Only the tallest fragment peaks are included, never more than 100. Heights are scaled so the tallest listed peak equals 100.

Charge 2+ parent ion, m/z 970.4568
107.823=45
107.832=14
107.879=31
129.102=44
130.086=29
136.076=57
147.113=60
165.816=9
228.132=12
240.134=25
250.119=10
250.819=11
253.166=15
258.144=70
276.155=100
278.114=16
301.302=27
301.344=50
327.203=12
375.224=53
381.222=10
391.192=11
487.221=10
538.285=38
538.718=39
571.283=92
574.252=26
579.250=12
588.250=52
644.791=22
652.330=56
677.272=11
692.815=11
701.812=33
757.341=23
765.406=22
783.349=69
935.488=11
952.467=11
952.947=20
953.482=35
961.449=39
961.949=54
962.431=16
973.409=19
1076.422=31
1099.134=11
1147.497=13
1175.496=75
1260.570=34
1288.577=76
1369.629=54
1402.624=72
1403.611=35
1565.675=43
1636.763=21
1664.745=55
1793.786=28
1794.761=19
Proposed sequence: LRGEDGESECVINYVEK (prob. 0.99)
Formula: C81H130N22O31S; Calculated monoisotopic mass: 1938.8993 Da; Error: -0.1 ppm; Backbone bonds with an ion: 10 of 16; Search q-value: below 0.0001; Organism: Mus musculus
Ion assignments: 129.102 -> y1-18, 130.086 -> y1-17, 136.076 -> Y immonium, 147.113 -> y1, 228.132 -> internal-IN, 250.119 -> internal-NY-28, 253.166 -> b2-17, 258.144 -> y2-18, 276.155 -> y2, 278.114 -> internal-NY, 327.203 -> internal-VIN, 375.224 -> y3, 487.221 -> b9^2, 538.285 -> y4, 538.718 -> b10^2, 571.283 -> b5, 579.250 -> b11-18^2, 588.250 -> b11^2, 644.791 -> b12^2, 652.330 -> y5, 692.815 -> b13-18^2, 701.812 -> b13^2, 757.341 -> b7, 765.406 -> y6, 783.349 -> b14^2, 961.449 -> precursor-18^2, 961.949 -> precursor-17^2, 973.409 -> b9, 1076.422 -> b10, 1147.497 -> a11, 1175.496 -> b11, 1288.577 -> b12, 1369.629 -> y12, 1402.624 -> b13, 1565.675 -> b14, 1636.763 -> a15, 1664.745 -> b15, 1793.786 -> b16

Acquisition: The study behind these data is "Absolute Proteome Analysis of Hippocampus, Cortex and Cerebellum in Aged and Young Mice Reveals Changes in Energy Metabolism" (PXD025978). The specimen is from Mus musculus. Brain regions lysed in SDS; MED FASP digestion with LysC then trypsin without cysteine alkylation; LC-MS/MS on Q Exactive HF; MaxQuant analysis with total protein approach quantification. The sample: strain: C57BL/10J; extract: SDS lysate, MED FASP LysC and trypsin digest. Proteins were cut into peptides with trypsin. Peptides were fragmented with HCD and the spectra were recorded on Q Exactive HF.